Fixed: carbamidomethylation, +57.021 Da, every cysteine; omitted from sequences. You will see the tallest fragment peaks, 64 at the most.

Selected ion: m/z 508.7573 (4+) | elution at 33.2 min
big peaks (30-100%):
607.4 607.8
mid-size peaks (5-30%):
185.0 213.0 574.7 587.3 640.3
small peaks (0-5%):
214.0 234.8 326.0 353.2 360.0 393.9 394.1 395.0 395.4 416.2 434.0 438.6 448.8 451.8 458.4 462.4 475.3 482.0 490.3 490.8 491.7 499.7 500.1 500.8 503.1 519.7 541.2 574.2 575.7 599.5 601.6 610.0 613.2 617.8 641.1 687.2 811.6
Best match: LVVVCTHADSHFEYAKR
P(correct): 0.90
Modifications: only the fixed ones; Matched intensity: 44%; Cleavages seen: 3 of 16; Measured neutral mass: 2031.000 Da; Order not shown by the fragments: L1-V2, C5-R17
Annotated peaks: y13++ 811.6; y14+++ +V 574.7; y15+++ +V 607.4; b2 +LV 213.0; a2 185.0

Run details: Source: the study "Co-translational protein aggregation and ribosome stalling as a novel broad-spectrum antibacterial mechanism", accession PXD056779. The sample derives from Escherichia coli. Paraformaldehyde-fixed cells separated into soluble and inclusion body fractions; DTT/iodoacetamide, trypsin digestion, C18 cleanup; nanoLC on C18 PepMap 50 cm; Orbitrap Elite positive mode, DDA top 20, ion-trap MS/MS. Sample details: material: cells. For digestion, trypsin was used. Instrument = LTQ Orbitrap Elite. MS2 resolution: low (0.5 m/z tolerance).